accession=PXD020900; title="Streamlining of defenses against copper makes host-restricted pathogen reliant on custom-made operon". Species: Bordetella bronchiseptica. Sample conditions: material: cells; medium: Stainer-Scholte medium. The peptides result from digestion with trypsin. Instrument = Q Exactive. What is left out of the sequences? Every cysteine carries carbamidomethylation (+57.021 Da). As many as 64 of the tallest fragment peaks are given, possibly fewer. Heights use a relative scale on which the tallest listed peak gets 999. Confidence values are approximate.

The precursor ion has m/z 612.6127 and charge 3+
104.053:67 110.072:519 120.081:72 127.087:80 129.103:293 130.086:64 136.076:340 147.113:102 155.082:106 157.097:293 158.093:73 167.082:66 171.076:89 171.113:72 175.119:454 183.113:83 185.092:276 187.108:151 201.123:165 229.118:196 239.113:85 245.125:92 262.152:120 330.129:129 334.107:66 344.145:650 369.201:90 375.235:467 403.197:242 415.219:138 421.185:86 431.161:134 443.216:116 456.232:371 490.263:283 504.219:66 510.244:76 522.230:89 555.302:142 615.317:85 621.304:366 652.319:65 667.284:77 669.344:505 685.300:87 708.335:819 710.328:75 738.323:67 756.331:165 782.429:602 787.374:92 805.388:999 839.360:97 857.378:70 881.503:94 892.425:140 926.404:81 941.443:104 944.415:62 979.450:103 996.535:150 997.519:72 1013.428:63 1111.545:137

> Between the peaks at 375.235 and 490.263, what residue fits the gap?
Gap 115.028: aspartate (D), residue mass 115.027.

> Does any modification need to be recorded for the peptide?
Nope.

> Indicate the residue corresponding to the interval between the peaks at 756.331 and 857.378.
Gap 101.047: threonine (T), residue mass 101.048.

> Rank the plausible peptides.
GPEHTYATSSPSMDISR
Match probability: 99%

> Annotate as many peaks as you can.
104.053 imm M, 110.072 imm H, 127.087 a2, 136.076 imm Y, 155.082 b2, 157.097 internal-SP-CO, 158.093 y1-NH3, 167.082 internal-SP-H2O, 175.119 y1, 183.113 internal-IS-H2O, 185.092 internal-SP, 201.123 internal-IS, 239.113 internal-HT, 245.125 y2-NH3, 262.152 y2, 334.107 internal-SMD, 375.235 y3, 403.197 y7++, 421.185 b4, 431.161 internal-PSMD, 490.263 y4, 504.219 b5-H2O, 522.230 b5, 621.304 y5, 667.284 b6-H2O, 685.300 b6, 708.335 y6, 738.323 b7-H2O, 756.331 b7, 787.374 y7-H2O, 805.388 y7, 857.378 b8, 892.425 y8, 926.404 b9-H2O, 944.415 b9, 979.450 y9, 1013.428 b10-H2O
Probably mixed in: IDDVLNVSGHR [z=2] - 229.118 b2, 344.145 b3, 369.201 y3, 443.216 b4, 456.232 y4, 555.302 y5, 669.344 y6, 782.429 y7, 1111.545 y10